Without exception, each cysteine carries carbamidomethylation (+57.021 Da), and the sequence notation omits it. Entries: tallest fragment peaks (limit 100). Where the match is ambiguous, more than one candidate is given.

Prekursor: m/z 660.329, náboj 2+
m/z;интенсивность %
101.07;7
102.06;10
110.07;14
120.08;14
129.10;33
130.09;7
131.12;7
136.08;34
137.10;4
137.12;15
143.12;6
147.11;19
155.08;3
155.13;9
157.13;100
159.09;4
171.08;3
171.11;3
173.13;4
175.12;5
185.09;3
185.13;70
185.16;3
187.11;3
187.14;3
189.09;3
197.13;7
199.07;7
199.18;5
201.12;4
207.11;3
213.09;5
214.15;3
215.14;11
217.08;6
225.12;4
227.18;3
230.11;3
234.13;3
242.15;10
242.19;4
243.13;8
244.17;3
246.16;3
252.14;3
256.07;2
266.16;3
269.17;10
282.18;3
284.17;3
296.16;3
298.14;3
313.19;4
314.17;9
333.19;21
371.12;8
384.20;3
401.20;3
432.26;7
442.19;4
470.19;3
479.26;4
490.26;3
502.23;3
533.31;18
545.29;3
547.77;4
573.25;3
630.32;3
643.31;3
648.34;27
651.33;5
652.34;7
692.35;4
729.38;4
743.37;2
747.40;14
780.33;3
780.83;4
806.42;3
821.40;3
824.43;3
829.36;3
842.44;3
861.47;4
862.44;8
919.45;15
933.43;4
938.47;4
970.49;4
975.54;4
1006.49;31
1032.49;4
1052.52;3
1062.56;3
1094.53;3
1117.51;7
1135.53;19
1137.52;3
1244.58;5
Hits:
#1 ALESGDVN[Deamidated]TVWK	0.99
Elemental formula: C58H90N14O21; Calculated mass: 1318.6405 Da; Intensity explained: 58%; Bond coverage: 9 of 11; Protein match: Ras GTPase-activating-like protein IQGAP1 (IQGAP1, P46940); Residues: 466-477; Order not shown by the fragments: A1-L2, G5-D6
Peak labels: Imm-E 102.06; y1-H2O 129.10; y1-NH3 130.09; y1 147.11; a2 157.13; Imm-W 159.09; int(TV-CO) 173.13; b2 185.13; int(ES-CO) 189.09; int(ES-H2O) 199.07; int(TV) 201.12; int(LE-CO) 215.14; int(ES) 217.08; int(LE-H2O) 225.12; int(LE) 243.13; b3-H2O 296.16; b3 314.17; y2 333.19; b4 401.20; y3 432.26; int(N[Deamidated]TVW) 502.23; y4 533.31; b6 573.25; y5 648.34; prec-H2O++ 651.33; y6 747.40; y8 919.45; y9 1006.49; y10-H2O 1117.51; y10 1135.53

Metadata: Sample: Homo sapiens. Digestion protease: trypsin. MS/MS fragmentation: HCD.